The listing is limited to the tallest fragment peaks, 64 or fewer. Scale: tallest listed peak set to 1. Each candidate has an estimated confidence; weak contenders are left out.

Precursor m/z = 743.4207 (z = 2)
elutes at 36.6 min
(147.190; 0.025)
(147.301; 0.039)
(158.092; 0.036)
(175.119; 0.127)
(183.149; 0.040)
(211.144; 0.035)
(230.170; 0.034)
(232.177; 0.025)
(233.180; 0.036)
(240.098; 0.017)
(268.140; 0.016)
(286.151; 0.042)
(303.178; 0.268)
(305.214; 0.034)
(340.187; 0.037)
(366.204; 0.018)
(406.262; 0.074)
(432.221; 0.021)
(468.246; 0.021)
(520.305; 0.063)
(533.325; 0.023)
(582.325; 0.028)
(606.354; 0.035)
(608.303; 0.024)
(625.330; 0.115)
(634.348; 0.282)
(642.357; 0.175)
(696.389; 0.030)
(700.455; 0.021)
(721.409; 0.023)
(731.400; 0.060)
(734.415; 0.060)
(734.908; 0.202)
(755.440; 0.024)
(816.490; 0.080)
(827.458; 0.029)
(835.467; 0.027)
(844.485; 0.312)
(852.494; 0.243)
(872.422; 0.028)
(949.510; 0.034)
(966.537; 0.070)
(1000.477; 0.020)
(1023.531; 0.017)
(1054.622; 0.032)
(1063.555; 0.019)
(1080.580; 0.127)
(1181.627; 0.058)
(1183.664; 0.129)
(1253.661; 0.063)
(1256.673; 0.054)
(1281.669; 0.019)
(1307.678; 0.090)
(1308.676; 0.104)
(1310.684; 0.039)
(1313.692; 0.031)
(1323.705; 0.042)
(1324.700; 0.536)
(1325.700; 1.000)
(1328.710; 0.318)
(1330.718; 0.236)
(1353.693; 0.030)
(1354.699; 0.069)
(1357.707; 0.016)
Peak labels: 175.119 [y1+ +R]; 303.178 [y2+ +Q]; 432.221 [y3+ +E]; 642.357 [y5+ +PL]; 755.440 [y6+ +L]; 852.494 [y7+ +P]; 966.537 [y8+ +N]; 1080.580 [y9+ +N]; 406.262 [b1+ +(tmtpro)-T]; 520.305 [b2+ +N]; 634.348 [b3+ +N]; 731.400 [b4+ +P]; 844.485 [b5+ +L]; 1054.622 [b7+ +PL]; 1183.664 [b8+ +E]; 158.092 [y1-NH3+]; 286.151 [y2-NH3+]; 625.330 [y5-NH3+]; 835.467 [y7-NH3+]; 949.510 [y8-NH3+]; 1063.555 [y9-NH3+]; 827.458 [b5-NH3+]; 606.354 [a3+]; 816.490 [a5+]; 734.415 [p-H2O++]; 734.908 [p-NH3++]; 183.149 [int(PL-CO)]; 211.144 [int(PL)]; 340.187 [int(PLE)]; 468.246 [int(PLEQ)]; 305.214 [cleaved tag]
Peptide call: (tmtpro)-TNNPLPLEQR
Estimated confidence: 99%
Formula: C58[13C]7H109N17[15N]2O20
Precursor mass error: -0.2 ppm
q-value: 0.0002
Taxon: Mus musculus
Order taken from the database: P6-L7

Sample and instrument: Sample from Mus musculus. Cleavage enzyme: trypsin. Note that fragmentation was by HCD.